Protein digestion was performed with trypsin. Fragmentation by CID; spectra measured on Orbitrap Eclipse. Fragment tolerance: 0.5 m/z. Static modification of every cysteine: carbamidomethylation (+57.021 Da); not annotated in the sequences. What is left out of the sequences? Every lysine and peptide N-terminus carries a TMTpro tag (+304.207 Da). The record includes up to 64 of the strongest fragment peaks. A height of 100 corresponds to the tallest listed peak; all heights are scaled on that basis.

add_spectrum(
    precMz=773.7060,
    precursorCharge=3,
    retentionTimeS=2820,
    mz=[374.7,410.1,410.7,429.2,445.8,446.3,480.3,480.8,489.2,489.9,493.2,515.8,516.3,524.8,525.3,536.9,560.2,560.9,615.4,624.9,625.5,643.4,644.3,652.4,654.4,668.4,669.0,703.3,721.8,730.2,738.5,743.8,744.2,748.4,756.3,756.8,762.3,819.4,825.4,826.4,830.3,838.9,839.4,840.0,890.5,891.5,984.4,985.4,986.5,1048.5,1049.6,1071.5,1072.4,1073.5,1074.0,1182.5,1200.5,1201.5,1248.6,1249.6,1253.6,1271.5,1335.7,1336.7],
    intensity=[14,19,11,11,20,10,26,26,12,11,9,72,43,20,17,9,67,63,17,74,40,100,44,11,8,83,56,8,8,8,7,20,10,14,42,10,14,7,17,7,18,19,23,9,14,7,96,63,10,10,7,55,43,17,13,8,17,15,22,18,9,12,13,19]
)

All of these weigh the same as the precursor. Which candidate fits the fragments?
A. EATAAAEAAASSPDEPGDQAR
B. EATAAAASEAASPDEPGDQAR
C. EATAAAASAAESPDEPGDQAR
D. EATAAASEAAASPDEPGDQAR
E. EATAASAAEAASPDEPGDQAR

Option C: EATAAAASAAESPDEPGDQAR.

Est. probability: 0.99
Assigned peaks: [(489.2, "y4"), (643.4, "y6 +PG"), (984.4, "y9 +PDE"), (1071.5, "y10 +S"), (1200.5, "y11 +E"), (1271.5, "y12 +A"), (748.4, "b5"), (819.4, "b6 +A"), (890.5, "b7 +A"), (1048.5, "b9 +SA"), (560.2, "b10++ +A"), (1248.6, "b11 +E"), (624.9, "b11++"), (1335.7, "b12 +S"), (668.4, "b12++"), (838.9, "b15++ +PDE"), (644.3, "y6 M+1"), (891.5, "b7 M+1"), (985.4, "y9 M+1"), (1049.6, "b9 M+1"), (1072.4, "y10 M+1"), (1201.5, "y11 M+1"), (1249.6, "b11 M+1")]